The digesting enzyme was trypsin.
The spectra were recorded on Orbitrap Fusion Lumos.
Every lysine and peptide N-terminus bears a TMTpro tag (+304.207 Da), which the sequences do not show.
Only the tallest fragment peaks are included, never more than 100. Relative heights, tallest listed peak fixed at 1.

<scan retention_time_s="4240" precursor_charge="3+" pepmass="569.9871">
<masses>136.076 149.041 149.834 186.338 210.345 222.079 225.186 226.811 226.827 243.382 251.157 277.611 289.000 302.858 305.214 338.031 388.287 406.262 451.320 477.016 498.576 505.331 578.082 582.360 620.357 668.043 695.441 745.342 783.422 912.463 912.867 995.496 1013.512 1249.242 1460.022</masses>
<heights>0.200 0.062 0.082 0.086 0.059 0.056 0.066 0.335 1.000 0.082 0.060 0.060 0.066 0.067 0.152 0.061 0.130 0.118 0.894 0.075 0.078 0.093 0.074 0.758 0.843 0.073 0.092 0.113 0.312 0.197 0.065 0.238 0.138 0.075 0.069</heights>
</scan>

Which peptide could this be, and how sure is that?
TVDYETLMK (confidence 0.99)

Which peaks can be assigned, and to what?
451.32 is y1 | 582.36 is y2 | 695.44 is y3 | 406.26 is b1 | 505.33 is b2 | 620.36 is b3 | 783.42 is b4 | 912.46 is b5 | 1013.51 is b6 | 995.50 is b6-H2O | 136.08 is Imm-Y | 305.21 is whole tag

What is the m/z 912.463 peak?
m/z 912.463, ion b5, the first 5 residues (TVDYE), charge 1+.